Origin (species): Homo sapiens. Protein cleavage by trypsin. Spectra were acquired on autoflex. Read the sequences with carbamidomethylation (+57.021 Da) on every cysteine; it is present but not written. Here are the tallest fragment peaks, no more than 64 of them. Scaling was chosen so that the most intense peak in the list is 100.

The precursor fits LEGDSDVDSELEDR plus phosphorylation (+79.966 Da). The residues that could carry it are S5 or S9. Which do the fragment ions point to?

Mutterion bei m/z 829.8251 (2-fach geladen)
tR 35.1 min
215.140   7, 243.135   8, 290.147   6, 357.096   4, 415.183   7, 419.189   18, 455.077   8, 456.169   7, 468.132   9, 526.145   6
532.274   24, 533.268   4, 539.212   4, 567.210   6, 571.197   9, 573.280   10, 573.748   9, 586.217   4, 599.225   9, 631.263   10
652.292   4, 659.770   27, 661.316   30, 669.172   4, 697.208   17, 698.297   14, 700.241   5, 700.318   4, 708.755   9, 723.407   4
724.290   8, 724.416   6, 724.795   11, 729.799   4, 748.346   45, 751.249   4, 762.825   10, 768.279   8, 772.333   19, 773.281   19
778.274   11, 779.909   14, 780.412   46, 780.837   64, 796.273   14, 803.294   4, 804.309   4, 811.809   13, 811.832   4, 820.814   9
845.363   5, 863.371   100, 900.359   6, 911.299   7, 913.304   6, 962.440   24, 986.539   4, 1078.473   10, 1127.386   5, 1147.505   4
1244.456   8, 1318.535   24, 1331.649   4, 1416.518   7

S5 bears the modification, and the peptide is LEGDS[Phospho]DVDSELEDR. Checked against y6 at 748.346, y7 at 863.371 and y8 at 962.440: S5 fits, no fit for S9.

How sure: near certain
Assignments: 215.140 -> a2, 243.135 -> b2, 290.147 -> y2, 415.183 -> b4, 419.189 -> y3, 532.274 -> y4, 573.748 -> y10-H3PO4++, 599.225 -> b6-H3PO4, 631.263 -> y11-H3PO4++, 659.770 -> y12-H3PO4++, 661.316 -> y5, 697.208 -> b6, 698.297 -> b7-H3PO4, 700.241 -> y12-NH3++, 708.755 -> y12++, 724.290 -> y13-H3PO4++, 724.795 -> y13-H3PO4++ M+1, 748.346 -> y6, 768.279 -> a7, 773.281 -> y13++, 778.274 -> b7-H2O, 780.837 -> precursor-H3PO4++, 796.273 -> b7, 820.814 -> precursor-H2O++, 845.363 -> y7-H2O, 863.371 -> y7, 900.359 -> b9-H3PO4, 911.299 -> b8, 962.440 -> y8, 1127.386 -> b10, 1244.456 -> y10, 1318.535 -> y12-H3PO4, 1416.518 -> y12